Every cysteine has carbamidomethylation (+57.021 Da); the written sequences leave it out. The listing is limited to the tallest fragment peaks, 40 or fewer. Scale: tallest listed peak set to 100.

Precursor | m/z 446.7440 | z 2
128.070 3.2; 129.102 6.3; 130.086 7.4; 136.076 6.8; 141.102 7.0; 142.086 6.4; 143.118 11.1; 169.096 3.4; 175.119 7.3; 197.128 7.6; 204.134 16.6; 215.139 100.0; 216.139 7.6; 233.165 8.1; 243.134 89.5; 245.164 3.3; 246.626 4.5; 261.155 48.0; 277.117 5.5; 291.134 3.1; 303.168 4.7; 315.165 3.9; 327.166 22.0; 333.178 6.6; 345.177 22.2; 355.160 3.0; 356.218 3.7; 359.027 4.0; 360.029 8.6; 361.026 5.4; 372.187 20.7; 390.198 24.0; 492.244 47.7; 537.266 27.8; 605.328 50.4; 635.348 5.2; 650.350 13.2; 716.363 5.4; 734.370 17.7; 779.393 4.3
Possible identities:
1. IEFINEK, low
Peak annotations:
y5: 650.350
y6: 779.393
b2: 243.134
b3: 390.198
y1-H2O: 129.102
y1-NH3: 130.086
b3-H2O: 372.187
a2: 215.139

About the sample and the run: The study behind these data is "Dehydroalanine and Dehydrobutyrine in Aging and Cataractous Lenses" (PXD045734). The sample comes from Homo sapiens. Sample details: material: lens fiber cells; extract: urea-insoluble fraction; lens region: outer nucleus. Proteolysis: trypsin. Spectra from Q Exactive, fragmentation method HCD.